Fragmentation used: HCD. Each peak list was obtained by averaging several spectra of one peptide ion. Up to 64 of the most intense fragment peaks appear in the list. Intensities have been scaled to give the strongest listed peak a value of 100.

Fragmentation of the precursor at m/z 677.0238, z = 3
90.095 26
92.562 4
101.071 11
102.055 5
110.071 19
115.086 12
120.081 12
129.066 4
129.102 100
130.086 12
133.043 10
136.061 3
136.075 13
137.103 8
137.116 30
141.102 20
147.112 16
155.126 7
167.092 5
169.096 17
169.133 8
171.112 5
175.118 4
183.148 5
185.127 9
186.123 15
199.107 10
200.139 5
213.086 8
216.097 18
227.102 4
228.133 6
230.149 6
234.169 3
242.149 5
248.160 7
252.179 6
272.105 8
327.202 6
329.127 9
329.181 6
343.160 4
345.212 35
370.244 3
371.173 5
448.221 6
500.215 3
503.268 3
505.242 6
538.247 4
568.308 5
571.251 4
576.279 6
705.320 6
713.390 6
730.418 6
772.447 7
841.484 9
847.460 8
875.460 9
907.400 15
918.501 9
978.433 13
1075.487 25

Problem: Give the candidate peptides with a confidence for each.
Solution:
* KTNLQAGKLPACVEAC[+57.0215]PTK (prob. 0.99)

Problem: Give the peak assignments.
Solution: 101.071 [Imm-Q] | 102.055 [Imm-E] | 129.102 [y1-H2O] | 130.086 [y1-NH3] | 133.043 [Imm-C(cam)] | 147.112 [y1] | 230.149 [b2] | 248.160 [y2] | 272.105 [internal PAC] | 327.202 [y3-H2O] | 329.127 [internal AC[+57.0215]P] | 329.181 [internal TNL] | 345.212 [y3] | 370.244 [internal AGKL] | 371.173 [internal PACV] | 500.215 [internal PACVE] | 505.242 [y4] | 538.247 [y10++] | 568.308 [b5-NH3] | 571.251 [internal PACVEA] | 576.279 [y5] | 705.320 [y6] | 713.390 [b7] | 841.484 [b8] | 907.400 [y8] | 978.433 [y9] | 1075.487 [y10]

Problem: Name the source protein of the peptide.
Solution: Protein NrfC (nrfC, P0AAK7), residues 157 to 175.

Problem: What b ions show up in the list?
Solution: b2, b7 and b8.

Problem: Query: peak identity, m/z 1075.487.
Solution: m/z 1075.487 is assigned as y10, that is, the last 10 residues (PACVEACPTK), charge 1+.